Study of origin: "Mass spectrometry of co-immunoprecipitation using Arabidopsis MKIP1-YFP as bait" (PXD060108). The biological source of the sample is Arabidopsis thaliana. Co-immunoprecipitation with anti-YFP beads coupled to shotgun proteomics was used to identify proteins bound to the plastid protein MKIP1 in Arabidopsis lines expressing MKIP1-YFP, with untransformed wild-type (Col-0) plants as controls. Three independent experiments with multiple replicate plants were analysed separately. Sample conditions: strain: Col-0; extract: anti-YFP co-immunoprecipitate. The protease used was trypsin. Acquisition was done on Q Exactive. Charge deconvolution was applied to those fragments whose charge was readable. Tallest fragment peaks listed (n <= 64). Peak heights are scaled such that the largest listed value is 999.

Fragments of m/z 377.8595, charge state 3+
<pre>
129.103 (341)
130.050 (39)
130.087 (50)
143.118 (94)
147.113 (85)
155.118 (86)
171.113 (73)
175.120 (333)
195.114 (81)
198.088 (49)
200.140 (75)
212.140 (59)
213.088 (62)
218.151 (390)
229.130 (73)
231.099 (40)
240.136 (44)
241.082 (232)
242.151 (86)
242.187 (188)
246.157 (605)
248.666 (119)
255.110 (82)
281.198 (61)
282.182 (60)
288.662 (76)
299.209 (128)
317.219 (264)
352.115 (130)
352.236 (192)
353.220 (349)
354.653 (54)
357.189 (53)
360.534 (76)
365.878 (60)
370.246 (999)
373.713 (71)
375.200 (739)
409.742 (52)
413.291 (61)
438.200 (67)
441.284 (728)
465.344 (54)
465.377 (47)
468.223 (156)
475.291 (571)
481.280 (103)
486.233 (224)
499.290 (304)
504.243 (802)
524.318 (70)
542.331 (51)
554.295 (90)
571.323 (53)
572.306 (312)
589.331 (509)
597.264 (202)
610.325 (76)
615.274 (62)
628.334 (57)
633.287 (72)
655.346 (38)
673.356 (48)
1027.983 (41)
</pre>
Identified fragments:
175.120	y_1
246.157	y_2
375.200	y_3
504.243	y_4
633.287	y_5
242.187	b_2
370.246	b_3
499.290	b_4
628.334	b_5
229.130	y_2-NH3
357.189	y_3-H2O
486.233	y_4-H2O
615.274	y_5-H2O
352.236	b_3-H2O
353.220	b_3-NH3
481.280	b_4-H2O
610.325	b_5-H2O
242.151	internal LQ
Likeliest peptide: KLQEEEEAR
Estimated confidence: secure
Also possible: nothing close
Modified residues: none
Monoisotopic mass: 1130.5568 Da
Error: -0.1 ppm
Measured neutral mass: 1130.557 Da
Order not shown by the fragments: K1-L2